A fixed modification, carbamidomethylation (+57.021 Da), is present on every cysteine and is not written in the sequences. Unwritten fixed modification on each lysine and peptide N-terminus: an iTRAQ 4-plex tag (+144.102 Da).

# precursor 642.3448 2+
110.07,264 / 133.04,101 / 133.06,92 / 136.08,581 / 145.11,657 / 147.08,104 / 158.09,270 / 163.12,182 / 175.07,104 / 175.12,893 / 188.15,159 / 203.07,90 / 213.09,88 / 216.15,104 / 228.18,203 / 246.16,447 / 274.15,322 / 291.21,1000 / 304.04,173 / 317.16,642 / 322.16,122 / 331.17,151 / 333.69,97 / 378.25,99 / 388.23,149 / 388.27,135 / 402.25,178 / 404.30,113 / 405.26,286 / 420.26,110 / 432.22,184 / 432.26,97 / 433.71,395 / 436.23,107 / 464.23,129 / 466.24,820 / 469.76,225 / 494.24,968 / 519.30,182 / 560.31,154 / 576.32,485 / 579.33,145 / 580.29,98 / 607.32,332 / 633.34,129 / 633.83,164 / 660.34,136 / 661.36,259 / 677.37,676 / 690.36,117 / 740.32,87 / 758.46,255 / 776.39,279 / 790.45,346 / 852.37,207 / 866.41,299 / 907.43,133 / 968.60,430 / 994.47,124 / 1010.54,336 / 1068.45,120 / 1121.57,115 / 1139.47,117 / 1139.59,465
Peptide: EGYITGNNK - very strong, 99%
Modified residues: only the fixed ones | Formula: C50[13C]6H90N14[15N]2O18 | Calculated mass: 1282.6761 Da | Bonds covered: 8 of 8 | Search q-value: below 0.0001 | Species: Mus musculus | Residues the ladder does not order: none
Peak annotations:
291.21: y1
494.24: b3
466.24: a3
677.37: y5
145.11: tag ion
136.08: imm(Y)
576.32: y4
246.16: a1
790.45: y6
1010.54: y8
607.32: b4
274.15: b1
405.26: y2
519.30: y3
633.83: p-NH3^2
331.17: b2
388.23: y2-NH3
579.33: a4
660.34: y5-NH3
633.34: p-H2O^2
690.36: b5-H2O

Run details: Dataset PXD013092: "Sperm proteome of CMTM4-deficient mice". The material is from Mus musculus. Digestion: trypsin. Instrument | Q Exactive.